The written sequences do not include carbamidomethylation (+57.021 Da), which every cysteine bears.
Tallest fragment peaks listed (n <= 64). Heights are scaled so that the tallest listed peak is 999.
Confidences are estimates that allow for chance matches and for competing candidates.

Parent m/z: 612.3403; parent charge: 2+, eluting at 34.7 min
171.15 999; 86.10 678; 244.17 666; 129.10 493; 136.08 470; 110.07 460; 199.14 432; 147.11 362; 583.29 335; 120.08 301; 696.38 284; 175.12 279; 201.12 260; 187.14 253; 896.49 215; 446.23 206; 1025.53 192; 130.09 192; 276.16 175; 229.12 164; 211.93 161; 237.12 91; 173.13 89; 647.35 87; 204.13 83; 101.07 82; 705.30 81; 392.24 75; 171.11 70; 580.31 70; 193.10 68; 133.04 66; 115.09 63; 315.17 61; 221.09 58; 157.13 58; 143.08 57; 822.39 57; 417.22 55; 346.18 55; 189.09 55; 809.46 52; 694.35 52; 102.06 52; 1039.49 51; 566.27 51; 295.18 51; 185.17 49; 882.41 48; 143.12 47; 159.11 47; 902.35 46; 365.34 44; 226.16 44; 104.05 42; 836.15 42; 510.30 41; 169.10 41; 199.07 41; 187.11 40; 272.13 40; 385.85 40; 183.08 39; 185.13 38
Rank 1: VVESIIHNQGK
Estimated confidence: 99%
Not ruled out: -
Matched intensity: 58% | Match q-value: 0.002 | Neutral mass: 1222.666 Da | Order not shown by the fragments: N8-Q9
What each peak is: [(86.10, "immonium L/I"), (101.07, "immonium Q"), (102.06, "immonium E"), (110.07, "immonium H"), (129.10, "y1-H2O+"), (130.09, "y1-NH3+"), (147.11, "y1+"), (171.15, "a2+"), (173.13, "int. SI-CO"), (187.11, "y2-NH3+"), (199.14, "b2+"), (201.12, "int. SI"), (204.13, "y2+"), (229.12, "int. VE"), (315.17, "y3-NH3+"), (446.23, "y4+"), (566.27, "y5-NH3+"), (583.29, "y5+"), (696.38, "y6+"), (809.46, "y7+"), (896.49, "y8+"), (1025.53, "y9+")]

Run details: Protein digestion was performed with trypsin. For these measurements the instrument was Q Exactive HF.